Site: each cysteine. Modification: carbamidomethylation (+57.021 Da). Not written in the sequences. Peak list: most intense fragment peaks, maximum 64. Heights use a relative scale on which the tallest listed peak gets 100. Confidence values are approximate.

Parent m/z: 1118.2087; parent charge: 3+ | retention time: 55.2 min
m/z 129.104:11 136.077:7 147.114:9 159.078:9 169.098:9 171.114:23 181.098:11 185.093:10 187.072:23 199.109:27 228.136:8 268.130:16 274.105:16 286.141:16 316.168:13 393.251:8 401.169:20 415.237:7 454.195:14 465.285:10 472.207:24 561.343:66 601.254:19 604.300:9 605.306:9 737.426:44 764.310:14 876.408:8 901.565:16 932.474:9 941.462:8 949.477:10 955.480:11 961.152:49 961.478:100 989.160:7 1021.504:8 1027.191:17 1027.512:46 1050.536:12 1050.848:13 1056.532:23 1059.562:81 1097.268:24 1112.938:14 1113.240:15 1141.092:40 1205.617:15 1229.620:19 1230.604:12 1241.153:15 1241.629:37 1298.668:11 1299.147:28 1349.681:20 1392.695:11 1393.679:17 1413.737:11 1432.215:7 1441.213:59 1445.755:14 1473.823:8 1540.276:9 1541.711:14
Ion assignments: y1 147.114; y3 393.251; y5 561.343; y8 901.565; y20++ 1059.562; y21++ 1141.092; y22++ 1205.617; y26++ 1392.695; y27++ 1441.213; y29++ 1540.276; b2 187.072; b3 274.105; b5 472.207; y1-H2O 129.104; y27-H2O++ 1432.215; b5-H2O 454.195; a2 159.078; int. SPT-H2O 268.130; int. SPT 286.141; int. PAF 316.168; int. PSTD 401.169; int. PAFV 415.237; int. PSTDAE 601.254; Y immonium 136.077
Proposed peptide: DASPTPSTDAEYPANGSGADRIYDLNIPAFVK, 90%
Elemental formula: C147H222N38O52
Calculated mass: 3351.5895 Da
From protein: Cytoplasmic protein NCK2 (NCK2, O43639)
Residues: 88-119
Species: Homo sapiens
Precursor neutral mass: 3351.604 Da
Stretches of unproven order: D1-A2, P4-T5, S7-A10, P13-D24, L25-I27, P28-A29, F30-V31

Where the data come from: Species sampled: Homo sapiens. Cleaved with trypsin. The method of fragmentation was HCD.